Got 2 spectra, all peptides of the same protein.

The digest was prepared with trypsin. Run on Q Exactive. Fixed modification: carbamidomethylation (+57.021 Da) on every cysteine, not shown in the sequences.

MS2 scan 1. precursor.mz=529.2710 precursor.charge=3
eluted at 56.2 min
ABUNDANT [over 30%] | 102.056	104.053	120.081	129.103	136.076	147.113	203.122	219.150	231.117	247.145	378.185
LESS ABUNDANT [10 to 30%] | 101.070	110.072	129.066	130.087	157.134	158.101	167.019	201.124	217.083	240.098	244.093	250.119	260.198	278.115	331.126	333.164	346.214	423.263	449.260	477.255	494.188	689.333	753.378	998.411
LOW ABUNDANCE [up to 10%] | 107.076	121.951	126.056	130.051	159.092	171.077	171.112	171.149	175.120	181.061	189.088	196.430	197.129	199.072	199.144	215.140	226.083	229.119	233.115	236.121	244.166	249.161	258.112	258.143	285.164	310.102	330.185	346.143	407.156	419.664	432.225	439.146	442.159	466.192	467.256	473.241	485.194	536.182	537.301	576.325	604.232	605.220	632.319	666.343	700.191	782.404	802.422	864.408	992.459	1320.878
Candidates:
1) MVFVVEQSENYIK, probability 0.99
Annotation:
101.07: immonium Q
102.06: immonium E
104.05: immonium M
120.08: immonium F
129.10: y1-H2O
130.09: y1-NH3
136.08: immonium Y
147.11: y1
171.15: int(VV-CO)
189.09: int(SE-CO)
199.07: int(SE-H2O)
199.14: int(VV)
201.12: int(VE-CO)
203.12: a2
217.08: int(SE)
219.15: int(VF-CO)
226.08: int(EN-H2O)
229.12: int(VE)
231.12: b2
240.10: int(EQ-H2O)
244.09: int(EN)
247.15: int(VF)
250.12: int(NY-CO)
258.11: int(EQ)
260.20: y2
278.12: int(NY)
331.13: int(SEN)
346.21: int(VFV)
378.19: b3
407.16: int(ENY)
423.26: y3
432.23: y7-H2O 2+
449.26: a4
477.26: b4
494.19: int(SENY)
537.30: y4
576.33: b5
666.34: y5
753.38: y6
864.41: y7-NH3
992.46: y8-H2O

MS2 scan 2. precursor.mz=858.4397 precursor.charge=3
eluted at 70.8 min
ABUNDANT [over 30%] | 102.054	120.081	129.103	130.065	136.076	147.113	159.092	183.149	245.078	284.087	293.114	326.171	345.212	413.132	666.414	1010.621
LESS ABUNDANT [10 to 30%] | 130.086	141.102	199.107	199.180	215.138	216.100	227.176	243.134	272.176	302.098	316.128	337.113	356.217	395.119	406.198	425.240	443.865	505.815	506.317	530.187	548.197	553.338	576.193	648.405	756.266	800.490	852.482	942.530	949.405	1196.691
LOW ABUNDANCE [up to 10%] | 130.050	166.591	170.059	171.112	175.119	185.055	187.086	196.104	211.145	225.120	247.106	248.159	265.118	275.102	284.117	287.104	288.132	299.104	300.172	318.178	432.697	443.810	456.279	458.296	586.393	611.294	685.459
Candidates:
1) EGDEYEILIWEGEPIDVKIPTK, probability 0.99
Annotation:
102.05: a1
129.10: y1-H2O
130.09: y1-NH3
136.08: immonium Y
147.11: y1
159.09: immonium W
171.11: int(PT-CO)
183.15: int(PI-CO)
199.11: int(PT)
199.18: int(IL-CO)
211.15: int(PI)
215.14: int(EI-CO)
227.18: int(IL)
243.13: int(EI)
245.08: int(DE)
248.16: y2
265.12: int(EY-CO)
272.18: int(IW-CO)
275.10: int(EY-H2O)
284.09: b3-H2O
288.13: int(WE-CO)
293.11: int(EY)
300.17: int(IW)
302.10: b3
316.13: int(WE)
326.17: int(PID)
345.21: y3
356.22: int(EIL)
406.20: int(YEI)
413.13: b4-H2O
425.24: int(PIDV)
456.28: int(IDVK)
458.30: y4
505.82: y9 2+
576.19: b5-H2O
586.39: y5
666.41: int(PIDVKI)
685.46: y6
800.49: y7
949.41: b8
1010.62: y9
1196.69: y11

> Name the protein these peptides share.
Elongation factor P (efp, A0A0B7GVF3, Treponema phagedenis).

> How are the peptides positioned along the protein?
EGDEYEILIWEGEPIDVKIPTK (107-128), MVFVVEQSENYIK (129-141).

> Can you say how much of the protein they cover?
Coverage = 35/187 residues = 19%.